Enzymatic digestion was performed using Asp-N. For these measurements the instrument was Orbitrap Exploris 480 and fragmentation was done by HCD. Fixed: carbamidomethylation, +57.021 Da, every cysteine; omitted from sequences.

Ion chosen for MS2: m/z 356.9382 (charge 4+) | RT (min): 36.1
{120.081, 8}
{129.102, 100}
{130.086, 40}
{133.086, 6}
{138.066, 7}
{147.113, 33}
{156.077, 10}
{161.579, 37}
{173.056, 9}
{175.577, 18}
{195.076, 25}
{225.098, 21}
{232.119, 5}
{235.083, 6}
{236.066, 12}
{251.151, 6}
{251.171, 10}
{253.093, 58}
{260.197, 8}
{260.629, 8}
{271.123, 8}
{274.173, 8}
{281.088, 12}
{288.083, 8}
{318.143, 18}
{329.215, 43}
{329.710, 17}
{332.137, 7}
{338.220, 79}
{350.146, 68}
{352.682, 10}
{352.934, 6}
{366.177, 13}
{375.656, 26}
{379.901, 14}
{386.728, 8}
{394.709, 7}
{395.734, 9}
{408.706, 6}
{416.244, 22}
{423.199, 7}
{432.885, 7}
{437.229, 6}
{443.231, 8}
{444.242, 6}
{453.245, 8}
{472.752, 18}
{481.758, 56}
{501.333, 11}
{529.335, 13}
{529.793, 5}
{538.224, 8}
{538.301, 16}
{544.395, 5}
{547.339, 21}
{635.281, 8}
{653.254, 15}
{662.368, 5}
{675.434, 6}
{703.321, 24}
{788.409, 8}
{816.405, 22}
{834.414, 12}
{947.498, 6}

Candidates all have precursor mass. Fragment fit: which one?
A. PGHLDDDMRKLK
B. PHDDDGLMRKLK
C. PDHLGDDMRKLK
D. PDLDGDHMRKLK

PDHLGDDMRKLK, listed as C. b and y ions with a match: 12 for A, 10 for B, 17 for C and 7 for D.

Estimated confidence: 99%
Marked peaks:
y1	147.113
y2	260.197
y4	544.395
y5	675.434
y5++	338.220
y6++	395.734
y7++	453.245
y8++	481.758
y9++	538.301
y11+++	443.231
b3	350.146
b3++	175.577
b4++	232.119
b5++	260.629
b6	635.281
b6++	318.143
b7++	375.656
y1-H2O	129.102
y1-NH3	130.086
y5-NH3++	329.710
y6-H2O++	386.728
y7-H2O++	444.242
y8-H2O++	472.752
y9-NH3++	529.793
b2-H2O	195.076
b3-H2O	332.137
p-NH3++++	352.682
int. GD	173.056
int. DH-CO	225.098
int. HL	251.151
int. DH	253.093
int. GDD	288.083
int. DHL	366.177
int. MRK	416.244
int. DHLG	423.199
p-NH3++++ iso1	352.934